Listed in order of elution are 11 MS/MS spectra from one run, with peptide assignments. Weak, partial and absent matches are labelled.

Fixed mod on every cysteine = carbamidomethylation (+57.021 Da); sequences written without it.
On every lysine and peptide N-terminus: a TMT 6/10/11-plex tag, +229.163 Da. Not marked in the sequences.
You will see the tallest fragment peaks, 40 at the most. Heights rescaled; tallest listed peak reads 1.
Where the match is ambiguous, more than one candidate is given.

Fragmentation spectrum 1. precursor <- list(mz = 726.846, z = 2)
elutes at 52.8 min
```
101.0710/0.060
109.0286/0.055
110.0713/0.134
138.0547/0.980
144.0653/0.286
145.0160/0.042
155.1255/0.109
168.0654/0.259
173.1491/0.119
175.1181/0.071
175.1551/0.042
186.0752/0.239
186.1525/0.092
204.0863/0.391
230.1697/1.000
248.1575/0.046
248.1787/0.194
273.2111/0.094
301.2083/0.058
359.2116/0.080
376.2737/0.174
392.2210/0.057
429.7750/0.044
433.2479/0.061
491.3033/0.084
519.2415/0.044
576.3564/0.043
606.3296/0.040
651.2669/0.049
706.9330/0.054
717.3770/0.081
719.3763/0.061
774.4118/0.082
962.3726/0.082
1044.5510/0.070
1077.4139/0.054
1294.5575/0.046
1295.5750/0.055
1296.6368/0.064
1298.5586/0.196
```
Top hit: ECCPADDK (0.85)
Backbone bonds with an ion: 6 of 7
Protein's organism: Equus caballus
Residues the ladder does not order: P4-A5
Ions assigned: whole tag 230.1697; b1 359.2116; y1 376.2737; y2 491.3033; b2 519.2415; y3 606.3296; a3 651.2669; y5 774.4118; b6 962.3726; b7 1077.4139

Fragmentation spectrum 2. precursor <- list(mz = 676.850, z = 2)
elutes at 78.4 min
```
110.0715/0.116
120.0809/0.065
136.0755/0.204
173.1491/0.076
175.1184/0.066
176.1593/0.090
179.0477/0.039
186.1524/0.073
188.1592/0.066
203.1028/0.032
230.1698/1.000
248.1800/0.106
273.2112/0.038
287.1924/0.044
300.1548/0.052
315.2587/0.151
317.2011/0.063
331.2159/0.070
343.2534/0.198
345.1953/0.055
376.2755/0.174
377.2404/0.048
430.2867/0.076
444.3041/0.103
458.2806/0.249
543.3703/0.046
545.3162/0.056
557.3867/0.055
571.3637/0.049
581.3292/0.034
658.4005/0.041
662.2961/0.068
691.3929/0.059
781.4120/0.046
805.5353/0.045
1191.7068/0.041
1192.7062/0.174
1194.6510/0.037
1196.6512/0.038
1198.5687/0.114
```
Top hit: no peptide assigned

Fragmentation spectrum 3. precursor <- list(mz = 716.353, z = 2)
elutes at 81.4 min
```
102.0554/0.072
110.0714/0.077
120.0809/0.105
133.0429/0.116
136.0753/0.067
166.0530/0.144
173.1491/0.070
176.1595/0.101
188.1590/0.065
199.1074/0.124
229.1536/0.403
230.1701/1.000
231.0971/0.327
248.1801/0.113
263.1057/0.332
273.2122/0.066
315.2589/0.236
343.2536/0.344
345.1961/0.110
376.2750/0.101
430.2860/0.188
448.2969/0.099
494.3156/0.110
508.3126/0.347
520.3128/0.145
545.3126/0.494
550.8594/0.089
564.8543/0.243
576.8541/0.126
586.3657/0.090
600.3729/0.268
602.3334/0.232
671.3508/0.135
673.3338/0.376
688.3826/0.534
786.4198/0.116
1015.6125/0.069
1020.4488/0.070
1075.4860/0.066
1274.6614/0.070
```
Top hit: AAGEDICEQPL (0.65)
Ions assigned: immonium E 102.0554; immonium C(cam) 133.0429; y2 229.1536; whole tag 230.1701; a1 273.2122; b5 673.3338; b6 786.4198; b8 1075.4860

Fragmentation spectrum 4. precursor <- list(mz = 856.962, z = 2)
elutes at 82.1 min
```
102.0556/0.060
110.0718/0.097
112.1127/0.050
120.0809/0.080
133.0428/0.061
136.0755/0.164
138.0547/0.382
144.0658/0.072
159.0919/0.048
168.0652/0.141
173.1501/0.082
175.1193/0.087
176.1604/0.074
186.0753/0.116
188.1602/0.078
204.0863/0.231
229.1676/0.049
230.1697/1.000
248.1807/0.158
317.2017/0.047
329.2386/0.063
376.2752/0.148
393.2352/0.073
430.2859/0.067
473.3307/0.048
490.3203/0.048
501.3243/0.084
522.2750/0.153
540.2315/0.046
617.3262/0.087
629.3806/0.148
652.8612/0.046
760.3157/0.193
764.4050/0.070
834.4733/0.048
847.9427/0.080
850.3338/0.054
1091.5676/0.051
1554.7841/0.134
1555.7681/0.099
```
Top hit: YEIENCLANK isolated at M+1 (0.90)
Backbone bonds with an ion: 6 of 9
Protein's organism: Equus caballus
Residues the ladder does not order: I3-E4, C6-A8
Ions assigned: immonium E 102.0556; immonium C(cam) 133.0428; immonium Y 136.0755; whole tag 230.1697; y1 376.2752; b1 393.2352; y2 490.3203; b2 522.2750; b4 764.4050; y5 834.4733; parent-NH3²⁺ 847.9427

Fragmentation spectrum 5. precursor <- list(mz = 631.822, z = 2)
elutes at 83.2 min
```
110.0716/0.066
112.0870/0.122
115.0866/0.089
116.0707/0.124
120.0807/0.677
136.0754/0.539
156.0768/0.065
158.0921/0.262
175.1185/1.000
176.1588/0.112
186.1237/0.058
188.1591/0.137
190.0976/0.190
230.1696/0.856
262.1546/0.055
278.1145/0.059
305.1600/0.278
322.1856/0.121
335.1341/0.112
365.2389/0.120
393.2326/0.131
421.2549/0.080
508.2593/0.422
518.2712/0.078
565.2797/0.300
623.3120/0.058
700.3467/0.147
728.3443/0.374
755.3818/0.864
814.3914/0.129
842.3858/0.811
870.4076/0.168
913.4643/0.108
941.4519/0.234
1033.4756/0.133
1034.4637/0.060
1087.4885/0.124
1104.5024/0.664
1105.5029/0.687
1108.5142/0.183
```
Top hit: YDGYNVFR (0.99)
Backbone bonds with an ion: 7 of 7
Residues the ladder does not order: none
Ions assigned: immonium R-NH3 112.0870; immonium F 120.0807; immonium Y 136.0754; y1-NH3 158.0921; y1 175.1185; whole tag 230.1696; int YN 278.1145; y2-NH3 305.1600; y2 322.1856; int GYN 335.1341; a1 365.2389; b1 393.2326; y3 421.2549; b2 508.2593; y4-NH3 518.2712; b3 565.2797; parent-NH3²⁺ 623.3120; a4 700.3467; b4 728.3443; y6 755.3818; a5 814.3914; b5 842.3858; y7 870.4076; a6 913.4643; b6 941.4519

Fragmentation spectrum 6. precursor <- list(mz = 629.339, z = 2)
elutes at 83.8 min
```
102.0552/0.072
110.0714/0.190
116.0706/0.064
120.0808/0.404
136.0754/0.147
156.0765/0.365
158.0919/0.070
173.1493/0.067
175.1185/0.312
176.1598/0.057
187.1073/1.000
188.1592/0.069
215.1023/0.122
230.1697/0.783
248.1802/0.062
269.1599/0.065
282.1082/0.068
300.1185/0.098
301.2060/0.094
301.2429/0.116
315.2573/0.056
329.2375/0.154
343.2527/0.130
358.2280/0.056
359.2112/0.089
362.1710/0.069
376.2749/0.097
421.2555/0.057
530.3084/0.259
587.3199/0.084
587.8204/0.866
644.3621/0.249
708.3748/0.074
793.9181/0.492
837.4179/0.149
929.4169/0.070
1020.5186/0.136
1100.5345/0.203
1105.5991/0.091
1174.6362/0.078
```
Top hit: VSYEEFVR (0.65)
Ions assigned: immonium E 102.0552; immonium F 120.0808; immonium Y 136.0754; y1-NH3 158.0919; y1 175.1185; whole tag 230.1697; a1 301.2429; b1 329.2375; y3 421.2555; b4 708.3748; b5 837.4179

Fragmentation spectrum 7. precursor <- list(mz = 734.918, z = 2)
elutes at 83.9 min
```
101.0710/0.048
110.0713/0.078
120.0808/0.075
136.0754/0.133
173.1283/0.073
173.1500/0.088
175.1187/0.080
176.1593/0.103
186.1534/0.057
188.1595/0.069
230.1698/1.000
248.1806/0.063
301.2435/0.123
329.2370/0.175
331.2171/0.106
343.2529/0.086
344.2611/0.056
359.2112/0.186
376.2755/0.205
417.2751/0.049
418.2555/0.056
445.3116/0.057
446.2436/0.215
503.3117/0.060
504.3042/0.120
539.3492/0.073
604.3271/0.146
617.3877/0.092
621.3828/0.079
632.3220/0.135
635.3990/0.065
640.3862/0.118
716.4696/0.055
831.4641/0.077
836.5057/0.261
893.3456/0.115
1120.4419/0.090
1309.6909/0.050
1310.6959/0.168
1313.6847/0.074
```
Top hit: ESWPVTYK isolated at M+1 (0.99)
Backbone bonds with an ion: 5 of 7
Protein's organism: Equus caballus
Residues the ladder does not order: P4-V5, T6-Y7
Ions assigned: immonium Y 136.0754; whole tag 230.1698; a1 331.2171; b1 359.2112; y1 376.2755; b2 446.2436; a3 604.3271; b3 632.3220; y3 640.3862; y5 836.5057

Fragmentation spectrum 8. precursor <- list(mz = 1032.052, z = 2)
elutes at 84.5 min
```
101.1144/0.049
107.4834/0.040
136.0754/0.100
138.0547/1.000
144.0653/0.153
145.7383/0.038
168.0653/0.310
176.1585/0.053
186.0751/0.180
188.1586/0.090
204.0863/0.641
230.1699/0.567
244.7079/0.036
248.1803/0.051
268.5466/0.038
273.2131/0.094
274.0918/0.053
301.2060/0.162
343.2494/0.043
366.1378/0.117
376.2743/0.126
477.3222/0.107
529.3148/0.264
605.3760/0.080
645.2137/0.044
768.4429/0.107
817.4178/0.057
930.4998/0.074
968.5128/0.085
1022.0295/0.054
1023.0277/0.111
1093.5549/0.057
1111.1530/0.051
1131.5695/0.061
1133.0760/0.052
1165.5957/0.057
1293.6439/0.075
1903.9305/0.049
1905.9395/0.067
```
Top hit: ALDNSSLYAEYQTK isolated at M+2 (0.99)
Backbone bonds with an ion: 9 of 13
Residues the ladder does not order: L2-D3, N4-S6, A9-E10
Ions assigned: immonium Y 136.0754; whole tag 230.1699; a1 273.2131; b1 301.2060; y1 376.2743; y2 477.3222; b3 529.3148; y3 605.3760; y4 768.4429; b6 817.4178; b7 930.4998; y6 968.5128; parent-H2O²⁺ 1022.0295; b8 1093.5549; y7 1131.5695; b10 1293.6439

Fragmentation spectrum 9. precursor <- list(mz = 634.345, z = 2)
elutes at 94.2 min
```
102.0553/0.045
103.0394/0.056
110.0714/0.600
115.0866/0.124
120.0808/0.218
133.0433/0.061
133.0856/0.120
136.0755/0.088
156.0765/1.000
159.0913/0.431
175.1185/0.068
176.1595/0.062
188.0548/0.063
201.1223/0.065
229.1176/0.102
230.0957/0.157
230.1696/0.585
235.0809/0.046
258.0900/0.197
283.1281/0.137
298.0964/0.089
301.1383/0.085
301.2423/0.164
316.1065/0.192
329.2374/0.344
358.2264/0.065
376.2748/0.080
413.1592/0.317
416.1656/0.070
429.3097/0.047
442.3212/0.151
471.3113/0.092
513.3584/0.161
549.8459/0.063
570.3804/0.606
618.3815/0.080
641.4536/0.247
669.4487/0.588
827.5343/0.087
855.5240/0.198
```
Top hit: VLAGVWPCH (0.99)
Backbone bonds with an ion: 8 of 8
Protein's organism: Equus caballus
Residues the ladder does not order: none
Ions assigned: immonium H 110.0714; immonium C(cam) 133.0433; y1 156.0765; immonium W 159.0913; int PC-CO 230.0957; whole tag 230.1696; int PC 258.0900; y2-H2O 298.0964; a1 301.2423; y2 316.1065; b1 329.2374; y3 413.1592; b2 442.3212; b3 513.3584; b4 570.3804; a5 641.4536; b5 669.4487; a6 827.5343; b6 855.5240

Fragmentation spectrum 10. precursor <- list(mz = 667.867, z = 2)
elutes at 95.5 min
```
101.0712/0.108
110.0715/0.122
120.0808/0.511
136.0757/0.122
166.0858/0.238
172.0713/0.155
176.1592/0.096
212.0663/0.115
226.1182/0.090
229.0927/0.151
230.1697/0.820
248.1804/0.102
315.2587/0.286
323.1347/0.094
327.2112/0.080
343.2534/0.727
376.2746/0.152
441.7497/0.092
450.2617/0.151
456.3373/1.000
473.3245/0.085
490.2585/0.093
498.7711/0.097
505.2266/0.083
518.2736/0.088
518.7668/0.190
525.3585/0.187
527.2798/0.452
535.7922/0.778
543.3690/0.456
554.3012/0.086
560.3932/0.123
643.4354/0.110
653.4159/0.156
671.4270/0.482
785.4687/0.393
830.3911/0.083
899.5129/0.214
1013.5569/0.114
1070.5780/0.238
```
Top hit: ILSQNNNGVF (0.99)
Backbone bonds with an ion: 9 of 9
Protein's organism: Equus caballus
Residues the ladder does not order: none
Ions assigned: immonium Q 101.0712; immonium F 120.0808; y1 166.0858; int NG 172.0713; int NN 229.0927; whole tag 230.1697; a1 315.2587; b1 343.2534; b2 456.3373; b3-H2O 525.3585; b3 543.3690; a4 643.4354; b4-H2O 653.4159; b4 671.4270; b5 785.4687; b6 899.5129; b7 1013.5569; b8 1070.5780

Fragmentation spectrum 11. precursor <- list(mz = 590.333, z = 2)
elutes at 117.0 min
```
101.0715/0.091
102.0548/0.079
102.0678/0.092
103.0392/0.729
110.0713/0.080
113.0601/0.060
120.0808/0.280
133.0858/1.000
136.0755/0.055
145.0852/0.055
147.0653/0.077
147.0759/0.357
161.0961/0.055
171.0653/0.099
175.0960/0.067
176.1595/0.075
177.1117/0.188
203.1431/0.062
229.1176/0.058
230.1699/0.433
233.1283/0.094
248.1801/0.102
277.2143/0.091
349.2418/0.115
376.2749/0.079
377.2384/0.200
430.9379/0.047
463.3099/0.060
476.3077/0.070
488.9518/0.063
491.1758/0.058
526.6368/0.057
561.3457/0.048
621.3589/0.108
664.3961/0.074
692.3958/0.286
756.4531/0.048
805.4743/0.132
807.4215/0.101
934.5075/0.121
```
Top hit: FPFALEVQ (0.99)
Backbone bonds with an ion: 5 of 7
Residues the ladder does not order: P2-F3, E6-V7
Ions assigned: immonium Q 101.0715; immonium E 102.0548; immonium F 120.0808; y1 147.0759; y2-NH3 229.1176; whole tag 230.1699; a1 349.2418; b1 377.2384; b3 621.3589; a4 664.3961; b4 692.3958; b5 805.4743

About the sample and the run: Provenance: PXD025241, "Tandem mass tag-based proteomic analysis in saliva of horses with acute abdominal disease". The sample was obtained from Equus caballus. Experimental condition: material: saliva; mixed conditions: acute abdominal disease and healthy horses with pooled internal standard. Digestion: trypsin. Which instrument? Q Exactive Plus.